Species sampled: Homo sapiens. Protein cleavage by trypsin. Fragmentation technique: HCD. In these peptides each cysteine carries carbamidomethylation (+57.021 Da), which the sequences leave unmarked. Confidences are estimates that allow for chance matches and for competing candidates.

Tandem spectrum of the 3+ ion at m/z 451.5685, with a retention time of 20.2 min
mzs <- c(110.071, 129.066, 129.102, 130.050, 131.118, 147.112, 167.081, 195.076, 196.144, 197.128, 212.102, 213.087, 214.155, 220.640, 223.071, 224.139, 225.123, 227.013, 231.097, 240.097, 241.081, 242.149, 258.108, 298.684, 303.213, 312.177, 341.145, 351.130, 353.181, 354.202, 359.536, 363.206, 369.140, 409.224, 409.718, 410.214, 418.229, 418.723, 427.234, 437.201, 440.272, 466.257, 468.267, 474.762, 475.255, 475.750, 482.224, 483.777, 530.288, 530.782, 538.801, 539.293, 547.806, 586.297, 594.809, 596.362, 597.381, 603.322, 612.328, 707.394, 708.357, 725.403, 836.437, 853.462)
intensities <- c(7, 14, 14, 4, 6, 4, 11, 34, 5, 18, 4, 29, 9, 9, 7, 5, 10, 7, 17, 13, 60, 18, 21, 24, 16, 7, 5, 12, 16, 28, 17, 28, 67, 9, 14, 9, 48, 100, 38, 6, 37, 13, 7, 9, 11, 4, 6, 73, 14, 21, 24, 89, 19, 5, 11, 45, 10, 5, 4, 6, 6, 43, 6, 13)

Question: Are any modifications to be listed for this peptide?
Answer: None to report.

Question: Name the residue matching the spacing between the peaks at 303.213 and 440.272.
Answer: The spacing of 137.059 matches histidine (H), whose residue mass is 137.059.

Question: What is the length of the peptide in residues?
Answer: Peptide length = 11 residues.

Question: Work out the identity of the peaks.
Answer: {"418.72": "y7-NH3++", "539.29": "y9-NH3++", "483.78": "y8++", "369.14": "b3-H2O", "241.08": "b2-H2O", "418.23": "y7-H2O++", "596.36": "y5", "725.40": "y6", "427.23": "y7++", "440.27": "y3", "354.20": "y6-H2O++", "363.21": "y6++", "298.68": "y5++", "538.80": "y9-H2O++", "258.11": "EQ internal", "547.81": "y9++", "242.15": "QL internal", "231.10": "a2", "303.21": "y2", "129.10": "y1-H2O", "853.46": "y7", "240.10": "EQ-H2O internal", "220.64": "y3++", "214.16": "QL-CO internal", "110.07": "immonium H", "707.39": "y6-H2O", "836.44": "y7-NH3", "482.22": "b4-H2O", "603.32": "y10-H2O++", "147.11": "y1", "612.33": "y10++"}

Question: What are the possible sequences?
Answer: EEQLQEGVHRK [99%]

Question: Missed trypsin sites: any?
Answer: Missed cleavages: 1; C-terminal to R10.

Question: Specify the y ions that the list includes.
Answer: y1, y2, y3, y5, y6, y7, y8, y9 and y10.

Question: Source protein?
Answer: High affinity immunoglobulin gamma Fc receptor I (FCGR1A, P12314), residues 358 to 368 (other genes whose proteins hold it: 1).